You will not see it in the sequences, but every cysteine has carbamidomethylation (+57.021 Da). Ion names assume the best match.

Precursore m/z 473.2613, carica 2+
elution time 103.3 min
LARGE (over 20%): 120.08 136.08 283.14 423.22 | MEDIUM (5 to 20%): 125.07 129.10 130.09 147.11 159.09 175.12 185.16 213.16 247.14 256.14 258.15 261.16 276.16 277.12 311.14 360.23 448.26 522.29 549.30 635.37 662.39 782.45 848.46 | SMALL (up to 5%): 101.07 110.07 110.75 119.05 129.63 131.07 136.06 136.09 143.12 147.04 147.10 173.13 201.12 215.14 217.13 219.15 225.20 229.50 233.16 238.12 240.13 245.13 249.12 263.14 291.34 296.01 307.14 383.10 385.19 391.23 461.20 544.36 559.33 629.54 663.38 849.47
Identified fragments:
m/z 136.08: Imm-Y
m/z 283.14: a2+
m/z 120.08: Imm-F
m/z 423.22: y3+
m/z 147.11: y1+
m/z 129.10: y1-H2O+
m/z 635.37: y5+
m/z 522.29: y4+
m/z 258.15: y2-H2O+
m/z 130.09: y1-NH3+
m/z 213.16: int. IV
m/z 311.14: b2+
m/z 276.16: y2+
m/z 247.14: int. VF
m/z 277.12: int. FE
m/z 185.16: int. IV-CO
m/z 782.45: y6+
m/z 261.16: int. FI
m/z 360.23: int. FIV
m/z 233.16: int. FI-CO
m/z 219.15: int. VF-CO
m/z 249.12: int. FE-CO
Sequence: YFIVFEK
Confidence: high, 90%
Could also be: none
Modifications: none | Elemental formula: C49H68N8O11 | Intensity explained: 71% | Backbone bonds with an ion: 6 of 6 | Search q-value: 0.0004 | Protein's organism: Chlamydomonas reinhardtii | Residues the ladder does not order: none

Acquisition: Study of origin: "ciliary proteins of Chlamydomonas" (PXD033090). Material from Chlamydomonas reinhardtii was analysed. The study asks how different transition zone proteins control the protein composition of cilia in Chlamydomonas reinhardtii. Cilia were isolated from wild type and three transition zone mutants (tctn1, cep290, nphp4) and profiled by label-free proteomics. Sample details: strain: 21gr (CC-1690, mt+); genotype: wild type; material: cilia. The digestion used trypsin. Note that the data were acquired on Q Exactive HF with HCD fragmentation.